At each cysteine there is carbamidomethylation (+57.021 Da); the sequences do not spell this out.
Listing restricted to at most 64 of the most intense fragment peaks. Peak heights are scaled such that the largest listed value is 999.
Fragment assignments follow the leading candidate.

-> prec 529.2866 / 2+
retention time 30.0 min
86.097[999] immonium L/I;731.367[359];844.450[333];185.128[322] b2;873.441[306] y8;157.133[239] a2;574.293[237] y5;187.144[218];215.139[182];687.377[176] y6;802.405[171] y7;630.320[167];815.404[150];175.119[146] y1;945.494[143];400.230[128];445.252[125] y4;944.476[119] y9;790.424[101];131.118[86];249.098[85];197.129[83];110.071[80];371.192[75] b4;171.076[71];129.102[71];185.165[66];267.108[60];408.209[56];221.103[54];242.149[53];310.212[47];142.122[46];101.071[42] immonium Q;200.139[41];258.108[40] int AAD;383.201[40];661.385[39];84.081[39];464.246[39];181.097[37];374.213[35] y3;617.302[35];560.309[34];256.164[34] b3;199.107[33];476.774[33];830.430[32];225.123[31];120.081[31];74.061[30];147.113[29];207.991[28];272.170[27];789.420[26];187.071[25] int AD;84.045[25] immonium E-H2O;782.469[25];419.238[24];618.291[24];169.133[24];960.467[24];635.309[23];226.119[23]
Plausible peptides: {"LAADIEAAQR": "99%"}
Modified residues: none | Molecular formula: C44H76N14O16 | Monoisotopic mass: 1056.5564 Da | Error: +2.1 ppm | Protein's organism: Amycolatopsis mediterranei | Residues whose order the peaks leave open: A8-Q9
Probably co-isolated: ITITTEPQR, charge 2, m/z 529.79; its peaks: b2 215.139, y3 400.230, y5 630.320, y6 731.367, y7 844.450, y8 945.494

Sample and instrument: Sample source (organism): Amycolatopsis mediterranei S699. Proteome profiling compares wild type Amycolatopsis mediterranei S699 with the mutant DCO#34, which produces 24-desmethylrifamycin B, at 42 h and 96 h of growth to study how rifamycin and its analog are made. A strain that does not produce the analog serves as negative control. Recorded for this sample: material: cells. The digest was prepared with trypsin. Spectra from Q Exactive.